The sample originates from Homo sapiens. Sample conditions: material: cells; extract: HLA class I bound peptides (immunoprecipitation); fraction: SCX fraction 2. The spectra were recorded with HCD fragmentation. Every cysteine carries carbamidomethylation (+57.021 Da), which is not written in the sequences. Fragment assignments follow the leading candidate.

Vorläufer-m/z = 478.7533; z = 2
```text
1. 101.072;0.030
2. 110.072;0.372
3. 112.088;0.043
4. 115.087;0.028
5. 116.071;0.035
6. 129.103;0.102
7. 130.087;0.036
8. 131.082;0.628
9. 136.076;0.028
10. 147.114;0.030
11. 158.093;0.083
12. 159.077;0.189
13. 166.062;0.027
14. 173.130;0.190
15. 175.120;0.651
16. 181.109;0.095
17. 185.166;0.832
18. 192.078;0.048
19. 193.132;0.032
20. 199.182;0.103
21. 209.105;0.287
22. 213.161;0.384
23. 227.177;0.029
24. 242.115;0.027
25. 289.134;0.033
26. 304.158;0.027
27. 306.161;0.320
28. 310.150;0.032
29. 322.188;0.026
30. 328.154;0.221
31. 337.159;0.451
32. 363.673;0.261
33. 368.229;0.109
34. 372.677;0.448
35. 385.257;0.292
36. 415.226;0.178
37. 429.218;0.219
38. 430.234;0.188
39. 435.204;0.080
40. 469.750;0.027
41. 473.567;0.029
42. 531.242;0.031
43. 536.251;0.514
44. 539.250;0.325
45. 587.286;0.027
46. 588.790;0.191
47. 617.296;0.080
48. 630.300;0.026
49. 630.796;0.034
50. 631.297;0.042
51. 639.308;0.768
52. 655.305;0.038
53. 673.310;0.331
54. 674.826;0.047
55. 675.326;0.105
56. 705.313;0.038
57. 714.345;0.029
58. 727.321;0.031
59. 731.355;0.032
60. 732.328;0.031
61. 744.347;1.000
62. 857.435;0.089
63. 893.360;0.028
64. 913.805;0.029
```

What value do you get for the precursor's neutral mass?
955.492 Da, i.e. (m/z − 1.00728) × 2.

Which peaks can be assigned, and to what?
175.12	y1+ +R
306.16	y2+ +M
435.20	y3+ +Q[Deamidated]
536.25	y4+ +T
673.31	y5+ +H
337.16	y5++
744.35	y6+ +A
372.68	y6++
857.44	y7+ +I
429.22	y7++
213.16	b2+ +VI
158.09	y1-NH3+
289.13	y2-NH3+
655.31	y5-H2O+
328.15	y5-H2O++
727.32	y6-NH3+
363.67	y6-H2O++
185.17	a2+
469.75	precursor-H2O++
181.11	internal AH-CO
209.11	internal AH
310.15	internal AHT
322.19	internal IAH
110.07	imm H
112.09	imm R-NH3

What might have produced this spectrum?
VIAHTQ[Deamidated]MR [0.99]

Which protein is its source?
Large ribosomal subunit protein uL3 (RPL3, P39023), residues 162 to 169.

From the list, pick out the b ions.
b2.

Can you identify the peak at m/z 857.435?
m/z 857.435, ion y7+, the last 7 residues (IAHTQMR), charge 1+.